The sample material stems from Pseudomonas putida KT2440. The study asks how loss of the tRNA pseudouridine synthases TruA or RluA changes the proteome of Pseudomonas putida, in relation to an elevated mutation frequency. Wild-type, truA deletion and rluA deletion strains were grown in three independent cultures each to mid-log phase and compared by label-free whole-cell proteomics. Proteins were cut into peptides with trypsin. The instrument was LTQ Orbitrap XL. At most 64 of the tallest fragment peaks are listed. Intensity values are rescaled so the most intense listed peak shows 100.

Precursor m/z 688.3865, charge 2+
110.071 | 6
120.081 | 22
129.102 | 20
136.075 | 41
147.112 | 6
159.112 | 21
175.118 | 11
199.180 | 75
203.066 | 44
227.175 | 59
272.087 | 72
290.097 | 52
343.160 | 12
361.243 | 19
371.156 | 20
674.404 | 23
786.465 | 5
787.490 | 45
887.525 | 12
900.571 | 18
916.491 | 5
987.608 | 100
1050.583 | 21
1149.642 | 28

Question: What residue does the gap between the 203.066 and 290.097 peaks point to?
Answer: Delta = 87.031; match: serine (S) (residue mass 87.032).

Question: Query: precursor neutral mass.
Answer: Neutral mass = 2 × (m/z − 1.00728) = 1374.758 Da.

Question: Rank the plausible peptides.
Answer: SDSVSLIDVVTLK
Assignment confidence: very high

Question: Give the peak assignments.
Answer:
y1-H2O: 129.102
y1: 147.112
internal-LI-CO: 199.180
b2: 203.066
internal-LI: 227.175
b3-H2O: 272.087
b3: 290.097
y3: 361.243
b4-H2O: 371.156
y6: 674.404
y7: 787.490
y8: 900.571
y9: 987.608

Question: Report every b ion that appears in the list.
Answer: b2 and b3.

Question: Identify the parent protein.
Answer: Beta-propeller fold lactonase family protein (PP_5392, Q88BZ1), residues 175 to 187.

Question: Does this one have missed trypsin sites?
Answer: No missed cleavages.